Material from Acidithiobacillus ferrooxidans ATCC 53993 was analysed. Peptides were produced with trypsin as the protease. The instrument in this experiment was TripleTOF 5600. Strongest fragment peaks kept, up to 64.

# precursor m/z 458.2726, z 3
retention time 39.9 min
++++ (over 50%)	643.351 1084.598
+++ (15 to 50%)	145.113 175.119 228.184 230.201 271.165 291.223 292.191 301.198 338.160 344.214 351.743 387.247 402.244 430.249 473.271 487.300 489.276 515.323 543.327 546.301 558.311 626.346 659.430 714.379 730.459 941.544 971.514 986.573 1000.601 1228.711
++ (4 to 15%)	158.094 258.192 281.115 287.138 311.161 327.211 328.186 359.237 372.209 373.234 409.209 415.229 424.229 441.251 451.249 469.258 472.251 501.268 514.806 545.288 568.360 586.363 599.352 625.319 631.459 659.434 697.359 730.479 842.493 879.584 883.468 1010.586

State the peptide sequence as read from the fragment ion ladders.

Precursor at m/z 458.2726 and 3+, hence neutral mass 1371.796 Da.

We read the y series from the C-terminus, starting from water plus a proton (19.018):
y1 175.119: +156.101 = R
y 489.276: +314.157 = a gap that could be Q + W
y 546.301: +57.025 = G
y 643.351: +97.050 = P
y 714.379: +71.028 = A
y 986.573: +272.194 = K(+144.10)
Delta mass, final y ion to intact peptide (MH+): 386.23 = a gap that could be E + L/I, after taking off the terminal +144.10

b series, reading in from the N-terminus, initial value a proton (1.007):
b1 258.192: +257.185 = L/I with the terminal +144.10
b3 659.434: +401.242 = a gap that could be E + K(+144.10)
b4 730.479: +71.045 = A

b 258.192 plus y 986.573 differs from the neutral mass plus two protons by 129.05 = E

Together the steps give [+144.1021]-LEK[+144.1021]APG<314.157>R, with each open stretch written as its mass. Mass does not tell L from I, so L stands for either.

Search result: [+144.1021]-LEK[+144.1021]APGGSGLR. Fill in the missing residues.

GSGL weighs 314.159, for the gap of 314.157.
Total: 1371.808 Da calculated, 1371.796 Da from the precursor.

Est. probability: 99%
Assignments: y1-NH3+ (158.094), y1+ (175.119), a1+ (230.201), b1+ (258.192), y3-H2O+ (327.211), a2+ (359.237), y4-NH3+ (415.229), y5-NH3+ (472.251), y5+ (489.276), b8++ (514.806), y6+ (546.301), y10++ (558.311), y7+ (643.351), b3+ (659.434), y8-NH3+ (697.359), y8+ (714.379), b4+ (730.479), y9+ (986.573), b8-H2O+ (1010.586)